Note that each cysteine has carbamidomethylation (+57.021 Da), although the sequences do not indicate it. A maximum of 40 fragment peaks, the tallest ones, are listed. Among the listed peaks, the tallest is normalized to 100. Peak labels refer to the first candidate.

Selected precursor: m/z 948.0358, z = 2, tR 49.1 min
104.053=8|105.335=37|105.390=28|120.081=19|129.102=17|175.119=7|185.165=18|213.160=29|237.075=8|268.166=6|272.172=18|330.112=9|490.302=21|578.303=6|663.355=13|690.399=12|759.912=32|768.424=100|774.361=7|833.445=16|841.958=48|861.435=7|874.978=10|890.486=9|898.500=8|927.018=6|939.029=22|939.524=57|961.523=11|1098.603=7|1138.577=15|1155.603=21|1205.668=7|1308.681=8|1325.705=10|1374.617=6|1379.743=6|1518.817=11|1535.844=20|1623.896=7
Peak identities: imm(F) (120.08), y1 (175.12), a2 (185.17), b2 (213.16), int. PLG (268.17), y2 (272.17), y10^2+ (578.30), y12^2+ (663.36), y5 (690.40), y14-NH3^2+ (759.91), y14^2+ (768.42), y15-NH3^2+ (833.45), y15^2+ (841.96), y7 (890.49), y16^2+ (898.50), p-H2O^2+ (939.03), p-NH3^2+ (939.52), y8 (961.52), y10-NH3 (1138.58), y10 (1155.60), b12 (1205.67), y12-NH3 (1308.68), y12 (1325.71), y14-NH3 (1518.82), y14 (1535.84), b15 (1623.90)
Call: VLFPLGLGHAAEYVRPR [0.99]
Modifications: none
Molecular formula: C89H139N25O21
Monoisotopic mass: 1894.0577 Da
Error: -0.4 ppm
Cleavages seen: 10 of 16
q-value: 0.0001
Organism: Homo sapiens
Observed mass: 1894.057 Da
Order not fixed by the main ion series: P4-L5, G6-L7, G8-H9, A11-E12, Y13-R15

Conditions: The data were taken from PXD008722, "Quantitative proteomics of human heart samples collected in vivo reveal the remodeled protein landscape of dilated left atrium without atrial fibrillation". The sample was prepared from Homo sapiens. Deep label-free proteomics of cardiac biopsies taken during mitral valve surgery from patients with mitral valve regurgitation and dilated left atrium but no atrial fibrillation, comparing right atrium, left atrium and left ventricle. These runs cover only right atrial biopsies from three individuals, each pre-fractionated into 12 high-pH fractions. Recorded for this sample: material: right atrium biopsy; clinical group: mitral valve regurgitation; fraction: 7. Proteins were cut into peptides with trypsin. MS2 spectra: HCD, acquired on Q Exactive.